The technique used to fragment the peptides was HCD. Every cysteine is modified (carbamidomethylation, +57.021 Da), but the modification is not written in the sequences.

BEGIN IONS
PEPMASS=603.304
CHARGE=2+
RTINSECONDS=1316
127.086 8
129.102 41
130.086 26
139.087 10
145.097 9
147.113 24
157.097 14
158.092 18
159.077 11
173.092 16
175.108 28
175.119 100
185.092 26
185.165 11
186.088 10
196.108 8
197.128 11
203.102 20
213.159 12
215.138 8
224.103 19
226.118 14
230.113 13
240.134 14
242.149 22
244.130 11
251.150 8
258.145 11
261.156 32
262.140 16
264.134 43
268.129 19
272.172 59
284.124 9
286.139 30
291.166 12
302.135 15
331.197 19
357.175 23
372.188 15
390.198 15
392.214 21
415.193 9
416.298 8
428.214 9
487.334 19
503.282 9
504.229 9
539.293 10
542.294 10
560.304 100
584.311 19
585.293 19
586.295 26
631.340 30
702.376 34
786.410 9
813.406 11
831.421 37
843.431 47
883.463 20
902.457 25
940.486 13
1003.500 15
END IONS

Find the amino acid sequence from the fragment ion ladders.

A neutral mass of 1204.593 Da follows from the precursor at m/z 603.304 with charge 2+.

Series: y; read from: C-terminus; start: water plus a proton (19.018):
y1 147.113: +128.095 = K
y3 291.166: +144.053 = a gap, perhaps G + S
y4 392.214: +101.048 = T
y6 560.304: +168.090 = a gap, perhaps A + P
y7 631.340: +71.036 = A
y8 702.376: +71.036 = A
y9 831.421: +129.045 = E
y10 902.457: +71.036 = A
y11 1003.500: +101.043 = T
Gap from the last y ion to MH+: 202.10 = a mass that would fit T + T

Series: b; read from: N-terminus; start: a proton (1.007):
b2 203.102: +202.095 = a gap, perhaps A + M, or T + T
b 504.229: +301.127 = an unresolved gap

Together the steps give <gap 202.095>TAEAA<gap 168.090>T<gap 144.053>K, with each open stretch written as its mass.

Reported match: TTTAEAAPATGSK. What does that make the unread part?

202.095 = TT (calculated 202.095)
168.090 = PA (calculated 168.090)
144.053 = GS (calculated 144.053)
The whole peptide comes to 1204.594 Da, against 1204.593 measured.

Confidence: 99%
Assignments: [(147.113, "y1"), (291.166, "y3"), (392.214, "y4"), (560.304, "y6"), (631.340, "y7"), (702.376, "y8"), (831.421, "y9"), (902.457, "y10"), (1003.500, "y11"), (203.102, "b2"), (504.229, "b5"), (129.102, "y1-H2O"), (130.086, "y1-NH3"), (542.294, "y6-H2O"), (813.406, "y9-H2O"), (185.092, "b2-H2O"), (286.139, "b3-H2O"), (357.175, "b4-H2O"), (175.108, "a2"), (230.113, "int. ATG"), (240.134, "int. AAP"), (284.124, "int. TAE-H2O"), (302.135, "int. TAE")]